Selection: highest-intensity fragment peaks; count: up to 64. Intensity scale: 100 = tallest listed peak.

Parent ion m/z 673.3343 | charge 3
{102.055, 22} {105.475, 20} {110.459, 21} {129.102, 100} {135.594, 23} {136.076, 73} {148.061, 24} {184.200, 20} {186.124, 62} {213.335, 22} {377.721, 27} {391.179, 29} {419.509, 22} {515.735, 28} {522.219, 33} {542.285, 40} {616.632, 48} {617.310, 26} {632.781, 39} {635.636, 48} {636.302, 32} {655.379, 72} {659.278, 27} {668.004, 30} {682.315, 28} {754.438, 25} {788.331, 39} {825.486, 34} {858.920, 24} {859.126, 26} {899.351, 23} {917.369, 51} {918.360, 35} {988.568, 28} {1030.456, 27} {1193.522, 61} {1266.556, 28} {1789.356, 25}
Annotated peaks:
148.06: y(1)
391.18: y(3)
522.22: y(4)
659.28: y(5)
788.33: y(6)
917.37: y(7)
1030.46: y(8)
515.74: y(8)^2+
1193.52: y(9)
632.78: y(10)^2+
682.32: y(11)^2+
616.63: y(15)^3+
542.29: b(5)
655.38: b(6)
754.44: b(7)
377.72: b(7)^2+
825.49: b(8)
899.35: y(7)-H2O
186.12: int. GK
102.06: Imm-E
136.08: Imm-Y
Proposed peptide: IGKNEIVAYIEEHMKDE
Est. probability: 99%
Error: -0.8 ppm; Share of listed intensity explained: 61%; Backbone bonds with an ion: 12 of 16; Protein's organism: Eubacterium maltosivorans; Precursor neutral mass: 2016.981 Da; Order not fixed by the main ion series: I1-G2, K3-E5, K15-D16

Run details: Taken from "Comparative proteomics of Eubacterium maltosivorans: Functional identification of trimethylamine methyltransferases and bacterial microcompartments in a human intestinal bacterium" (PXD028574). The sample analysed here came from Eubacterium maltosivorans. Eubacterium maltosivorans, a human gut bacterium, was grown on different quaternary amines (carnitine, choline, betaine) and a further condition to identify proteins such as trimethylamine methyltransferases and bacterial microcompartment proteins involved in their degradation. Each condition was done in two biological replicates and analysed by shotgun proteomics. Sample details: material: cells; medium: basal medium with 2.5 g/L peptone and 2.5 g/L yeast extract; time: late exponential phase. Enzyme used for proteolysis: trypsin. The peptide ions were fragmented by HCD; the mass spectrometer was Orbitrap Exploris 480.